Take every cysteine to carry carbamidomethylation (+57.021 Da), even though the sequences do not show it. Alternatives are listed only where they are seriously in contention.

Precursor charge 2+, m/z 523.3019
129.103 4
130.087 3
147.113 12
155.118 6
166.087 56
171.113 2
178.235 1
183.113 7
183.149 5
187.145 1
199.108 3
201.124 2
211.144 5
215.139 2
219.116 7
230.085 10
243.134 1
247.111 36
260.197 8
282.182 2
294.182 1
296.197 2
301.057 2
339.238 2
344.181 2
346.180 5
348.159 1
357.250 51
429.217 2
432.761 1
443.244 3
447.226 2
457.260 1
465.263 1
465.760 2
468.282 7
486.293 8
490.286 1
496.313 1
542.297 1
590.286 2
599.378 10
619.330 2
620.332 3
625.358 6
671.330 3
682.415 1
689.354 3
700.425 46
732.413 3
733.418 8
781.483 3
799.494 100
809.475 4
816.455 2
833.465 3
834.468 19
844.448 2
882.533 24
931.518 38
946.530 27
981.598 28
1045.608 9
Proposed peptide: VM(+15.99)VTLEPLK
Certainty: 0.99
Alternatives: -
Elemental formula: C47H84N10O14S
Monoisotopic mass: 1044.5889 Da
Precursor error: +0.3 ppm
Matched intensity: 65%
Cleavages seen: 8 of 8
Source protein: Probable glutamine--tRNA ligase (LOC113508384, A0A7E5X451)
Location: 575-583
Precursor neutral mass: 1044.589 Da
Stretches of unproven order: none
Marked peaks: 129.103 is y1-H2O, 130.087 is y1-NH3, 147.113 is y1, 183.113 is b2-CH4SO, 183.149 is internal PL-CO, 187.145 is internal TL-CO, 201.124 is internal VT, 211.144 is internal PL, 215.139 is internal TL, 219.116 is a2, 243.134 is internal LE, 247.111 is b2, 260.197 is y2, 282.182 is b3-CH4SO, 339.238 is y3-H2O, 344.181 is internal TLE, 346.180 is b3, 348.159 is internal M(+15.99)VT, 357.250 is y3, 429.217 is b4-H2O, 447.226 is b4, 468.282 is y4-H2O, 486.293 is y4, 496.313 is b5-CH4SO, 542.297 is b5-H2O, 599.378 is y5, 625.358 is b6-CH4SO, 682.415 is y6-H2O, 689.354 is b6, 700.425 is y6, 781.483 is y7-H2O, 799.494 is y7, 882.533 is y8-CH4SO, 946.530 is y8

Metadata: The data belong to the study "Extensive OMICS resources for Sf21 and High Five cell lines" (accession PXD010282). The study's record names Spodoptera frugiperda and Trichoplusia ni. Sample conditions: strain: High Five; material: cells; extract: tryptic peptides, high pH reversed-phase prefractionated; method: MaxQuant Andromeda peak list, HCD FTMS. Proteolytic enzyme: trypsin. Fragment peaks have been charge-reduced to 1+ wherever their charge could be determined.